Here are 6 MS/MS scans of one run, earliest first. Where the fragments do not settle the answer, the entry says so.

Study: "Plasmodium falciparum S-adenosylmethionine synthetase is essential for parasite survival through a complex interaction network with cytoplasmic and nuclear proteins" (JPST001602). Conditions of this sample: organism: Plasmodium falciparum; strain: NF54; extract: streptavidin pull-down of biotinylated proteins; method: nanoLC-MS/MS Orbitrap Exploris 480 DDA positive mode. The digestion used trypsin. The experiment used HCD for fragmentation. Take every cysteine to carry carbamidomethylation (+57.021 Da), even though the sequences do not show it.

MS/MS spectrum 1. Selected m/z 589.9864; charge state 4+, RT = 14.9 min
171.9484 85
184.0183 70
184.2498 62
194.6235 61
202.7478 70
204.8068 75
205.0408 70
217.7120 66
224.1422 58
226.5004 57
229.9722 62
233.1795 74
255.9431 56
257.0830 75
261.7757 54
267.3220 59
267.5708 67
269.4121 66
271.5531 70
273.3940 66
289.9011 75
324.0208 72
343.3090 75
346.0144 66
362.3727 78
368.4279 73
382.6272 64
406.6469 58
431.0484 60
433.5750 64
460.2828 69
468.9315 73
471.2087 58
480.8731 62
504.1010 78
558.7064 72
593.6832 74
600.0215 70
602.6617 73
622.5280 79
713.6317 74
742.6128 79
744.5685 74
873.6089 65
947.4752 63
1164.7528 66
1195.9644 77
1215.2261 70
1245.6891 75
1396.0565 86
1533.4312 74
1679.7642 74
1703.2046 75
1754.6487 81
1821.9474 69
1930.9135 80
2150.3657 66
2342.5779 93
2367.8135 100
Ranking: unidentified
Observed mass: 2355.916 Da

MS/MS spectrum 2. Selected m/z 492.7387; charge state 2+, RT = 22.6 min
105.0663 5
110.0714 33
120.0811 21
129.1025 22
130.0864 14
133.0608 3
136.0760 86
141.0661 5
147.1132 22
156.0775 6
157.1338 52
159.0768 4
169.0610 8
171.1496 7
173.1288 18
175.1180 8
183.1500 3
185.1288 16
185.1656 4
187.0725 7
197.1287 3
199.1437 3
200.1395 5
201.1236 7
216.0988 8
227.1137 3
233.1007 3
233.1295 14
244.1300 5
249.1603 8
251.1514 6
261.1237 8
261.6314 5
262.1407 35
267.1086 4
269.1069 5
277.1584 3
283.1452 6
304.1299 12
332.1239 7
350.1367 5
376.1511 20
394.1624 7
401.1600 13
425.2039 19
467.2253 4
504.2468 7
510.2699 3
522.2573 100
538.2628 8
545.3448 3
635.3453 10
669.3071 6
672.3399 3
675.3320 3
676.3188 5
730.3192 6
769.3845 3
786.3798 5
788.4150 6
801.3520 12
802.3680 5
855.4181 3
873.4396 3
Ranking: unknown
Observed mass: 983.463 Da

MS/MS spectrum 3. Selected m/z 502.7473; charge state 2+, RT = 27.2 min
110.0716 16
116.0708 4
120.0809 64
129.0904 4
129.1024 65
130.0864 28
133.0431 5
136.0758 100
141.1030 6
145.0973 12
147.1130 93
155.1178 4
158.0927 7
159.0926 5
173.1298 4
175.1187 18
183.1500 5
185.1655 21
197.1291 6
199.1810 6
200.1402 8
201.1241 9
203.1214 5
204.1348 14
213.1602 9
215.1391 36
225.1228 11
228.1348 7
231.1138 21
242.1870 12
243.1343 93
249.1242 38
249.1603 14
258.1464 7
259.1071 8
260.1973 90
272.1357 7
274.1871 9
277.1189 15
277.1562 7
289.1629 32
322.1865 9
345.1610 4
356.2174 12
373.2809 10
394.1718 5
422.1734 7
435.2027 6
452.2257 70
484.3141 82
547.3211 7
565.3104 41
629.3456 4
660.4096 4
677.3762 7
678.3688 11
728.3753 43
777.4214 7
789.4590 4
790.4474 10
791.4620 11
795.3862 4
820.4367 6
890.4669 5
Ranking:
  EFYLYGGR, 99%
Mass error: +3.7 ppm | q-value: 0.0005 | Observed mass: 1003.480 Da | Residues the ladder does not order: E1-F2
Annotated peaks: {"136.0758": "Imm-Y", "452.2257": "y4", "120.0809": "Imm-F", "728.3753": "y6", "565.3104": "y5", "249.1242": "a2", "289.1629": "y3", "175.1187": "y1", "277.1189": "b2", "259.1071": "b2-H2O", "422.1734": "b3-H2O", "272.1357": "y3-NH3", "158.0927": "y1-NH3", "435.2027": "y4-NH3"}

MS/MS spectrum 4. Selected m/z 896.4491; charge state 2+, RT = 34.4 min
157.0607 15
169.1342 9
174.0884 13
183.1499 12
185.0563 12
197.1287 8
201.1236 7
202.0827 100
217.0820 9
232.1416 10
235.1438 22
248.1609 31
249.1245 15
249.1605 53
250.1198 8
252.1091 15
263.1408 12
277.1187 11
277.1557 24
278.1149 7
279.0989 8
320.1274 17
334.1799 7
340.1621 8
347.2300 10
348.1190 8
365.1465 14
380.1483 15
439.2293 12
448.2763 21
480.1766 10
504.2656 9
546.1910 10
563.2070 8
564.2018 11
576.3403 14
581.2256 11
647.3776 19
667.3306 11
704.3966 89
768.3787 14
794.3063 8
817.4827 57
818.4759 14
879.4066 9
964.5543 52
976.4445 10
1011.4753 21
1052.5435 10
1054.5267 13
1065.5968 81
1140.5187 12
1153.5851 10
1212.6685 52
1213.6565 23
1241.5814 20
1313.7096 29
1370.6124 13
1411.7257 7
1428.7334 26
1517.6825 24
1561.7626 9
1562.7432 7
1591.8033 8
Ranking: no confident match
Observed mass: 1790.884 Da

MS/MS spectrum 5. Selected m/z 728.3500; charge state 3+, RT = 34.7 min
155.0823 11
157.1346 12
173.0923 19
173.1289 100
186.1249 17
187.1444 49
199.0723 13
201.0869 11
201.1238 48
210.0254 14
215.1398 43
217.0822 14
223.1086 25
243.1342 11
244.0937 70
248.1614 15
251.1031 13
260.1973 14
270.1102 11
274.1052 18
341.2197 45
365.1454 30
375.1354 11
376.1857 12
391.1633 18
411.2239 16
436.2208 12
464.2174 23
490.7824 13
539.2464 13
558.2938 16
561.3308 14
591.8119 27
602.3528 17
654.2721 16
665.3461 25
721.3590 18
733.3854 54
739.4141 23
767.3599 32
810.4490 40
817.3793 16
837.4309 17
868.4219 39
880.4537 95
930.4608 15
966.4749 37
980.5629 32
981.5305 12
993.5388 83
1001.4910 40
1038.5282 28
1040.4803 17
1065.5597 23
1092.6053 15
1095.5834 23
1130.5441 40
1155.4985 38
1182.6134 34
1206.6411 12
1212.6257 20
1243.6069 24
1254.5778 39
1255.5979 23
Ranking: none found
Observed mass: 2182.028 Da

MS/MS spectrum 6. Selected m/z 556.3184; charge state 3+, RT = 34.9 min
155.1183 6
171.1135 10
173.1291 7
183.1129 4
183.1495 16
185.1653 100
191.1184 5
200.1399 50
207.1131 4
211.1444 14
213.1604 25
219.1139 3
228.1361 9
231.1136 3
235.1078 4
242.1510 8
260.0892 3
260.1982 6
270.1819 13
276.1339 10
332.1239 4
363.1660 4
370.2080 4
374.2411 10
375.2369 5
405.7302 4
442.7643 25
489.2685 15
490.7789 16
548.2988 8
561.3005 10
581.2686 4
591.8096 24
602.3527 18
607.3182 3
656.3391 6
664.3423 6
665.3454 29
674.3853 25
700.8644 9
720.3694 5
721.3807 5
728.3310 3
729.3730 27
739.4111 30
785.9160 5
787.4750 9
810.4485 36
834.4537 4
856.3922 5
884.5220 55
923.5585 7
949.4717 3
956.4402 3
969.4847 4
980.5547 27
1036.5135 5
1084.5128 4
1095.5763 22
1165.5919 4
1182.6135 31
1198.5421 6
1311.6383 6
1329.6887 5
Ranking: unidentified
Observed mass: 1665.933 Da